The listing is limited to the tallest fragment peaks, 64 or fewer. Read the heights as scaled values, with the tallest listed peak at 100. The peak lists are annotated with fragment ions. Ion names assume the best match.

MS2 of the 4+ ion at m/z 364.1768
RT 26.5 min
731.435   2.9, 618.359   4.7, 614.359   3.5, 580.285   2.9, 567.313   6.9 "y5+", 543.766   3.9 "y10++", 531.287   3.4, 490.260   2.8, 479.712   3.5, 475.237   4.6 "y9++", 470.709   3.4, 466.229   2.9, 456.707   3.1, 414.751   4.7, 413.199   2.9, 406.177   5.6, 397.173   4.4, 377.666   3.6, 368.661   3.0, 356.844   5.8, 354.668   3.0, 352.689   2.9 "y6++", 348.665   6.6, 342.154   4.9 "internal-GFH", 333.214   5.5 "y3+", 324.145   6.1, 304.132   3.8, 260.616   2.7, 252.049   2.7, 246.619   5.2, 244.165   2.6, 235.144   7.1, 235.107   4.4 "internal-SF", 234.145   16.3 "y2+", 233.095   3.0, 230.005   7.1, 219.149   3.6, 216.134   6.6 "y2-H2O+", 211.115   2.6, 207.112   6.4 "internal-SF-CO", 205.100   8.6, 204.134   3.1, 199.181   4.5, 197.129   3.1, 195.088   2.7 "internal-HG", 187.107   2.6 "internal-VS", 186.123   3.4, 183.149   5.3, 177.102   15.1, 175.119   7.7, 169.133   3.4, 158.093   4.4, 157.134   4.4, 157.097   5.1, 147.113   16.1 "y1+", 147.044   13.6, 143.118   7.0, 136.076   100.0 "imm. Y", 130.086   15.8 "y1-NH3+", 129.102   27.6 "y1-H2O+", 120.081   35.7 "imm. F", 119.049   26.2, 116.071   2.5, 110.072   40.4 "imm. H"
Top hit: YGFHGTSHSFVSK (prob. 0.99)
Modified residues: none | Chemical formula: C67H92N18O19 | Mass error: -0.4 ppm | Explained intensity: 56% | Bonds covered: 7 of 12 | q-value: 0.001

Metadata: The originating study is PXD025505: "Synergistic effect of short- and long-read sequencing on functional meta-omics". Digestion of the proteins employed trypsin. The experiment used Q Exactive HF as its mass spectrometer.